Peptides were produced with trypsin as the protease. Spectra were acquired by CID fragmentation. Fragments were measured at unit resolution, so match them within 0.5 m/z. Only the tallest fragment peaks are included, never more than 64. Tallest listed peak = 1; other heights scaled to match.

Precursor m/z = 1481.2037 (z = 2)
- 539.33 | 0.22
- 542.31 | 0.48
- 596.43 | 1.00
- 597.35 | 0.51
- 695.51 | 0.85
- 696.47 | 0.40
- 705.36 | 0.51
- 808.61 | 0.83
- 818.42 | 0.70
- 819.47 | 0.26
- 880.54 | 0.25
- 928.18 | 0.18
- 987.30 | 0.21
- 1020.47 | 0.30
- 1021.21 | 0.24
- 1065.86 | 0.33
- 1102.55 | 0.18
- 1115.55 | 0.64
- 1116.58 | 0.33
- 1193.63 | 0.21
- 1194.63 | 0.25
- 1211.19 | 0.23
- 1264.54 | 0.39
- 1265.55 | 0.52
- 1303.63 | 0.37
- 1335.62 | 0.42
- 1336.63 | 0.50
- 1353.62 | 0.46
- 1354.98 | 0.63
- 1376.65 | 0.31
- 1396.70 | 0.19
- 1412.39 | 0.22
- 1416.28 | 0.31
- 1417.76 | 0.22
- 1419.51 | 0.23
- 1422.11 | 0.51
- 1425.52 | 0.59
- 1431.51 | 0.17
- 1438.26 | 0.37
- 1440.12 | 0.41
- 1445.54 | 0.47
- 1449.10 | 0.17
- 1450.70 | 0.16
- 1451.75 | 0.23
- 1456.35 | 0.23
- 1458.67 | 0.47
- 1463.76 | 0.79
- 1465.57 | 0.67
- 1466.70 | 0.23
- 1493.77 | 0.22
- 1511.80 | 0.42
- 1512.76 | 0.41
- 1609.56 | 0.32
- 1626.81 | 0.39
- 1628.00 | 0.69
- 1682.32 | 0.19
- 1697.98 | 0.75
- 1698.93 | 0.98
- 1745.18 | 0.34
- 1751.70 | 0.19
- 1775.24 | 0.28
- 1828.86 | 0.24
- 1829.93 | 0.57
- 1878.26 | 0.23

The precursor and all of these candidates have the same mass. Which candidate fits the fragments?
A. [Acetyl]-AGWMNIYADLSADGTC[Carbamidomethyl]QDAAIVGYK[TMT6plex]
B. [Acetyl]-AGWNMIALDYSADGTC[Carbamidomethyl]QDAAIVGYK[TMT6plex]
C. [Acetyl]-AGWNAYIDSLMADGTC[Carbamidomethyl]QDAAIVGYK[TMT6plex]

C, which is [Acetyl]-AGWNAYIDSLMADGTC[Carbamidomethyl]QDAAIVGYK[TMT6plex].

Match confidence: almost certain
Peaks accounted for: y(2) = 539.33 | b(5) = 542.31 | y(3) = 596.43 | y(3) isotope = 597.35 | y(4) = 695.51 | y(4) isotope = 696.47 | b(6) = 705.36 | y(5) = 808.61 | b(7) = 818.42 | b(7) isotope = 819.47 | b(9) = 1020.47 | y(8) = 1065.86 | b(10)-H2O = 1115.55 | b(10)-H2O isotope = 1116.58 | y(9) = 1193.63 | b(11) = 1264.54 | b(12) = 1335.62 | y(10) = 1353.62 | b(13) = 1450.70 | y(12)-H2O = 1493.77 | y(12) = 1511.80 | y(12) isotope = 1512.76 | y(13) = 1626.81 | y(14) = 1697.98 | y(14) isotope = 1698.93 | b(16)-NH3 = 1751.70 | y(15) = 1828.86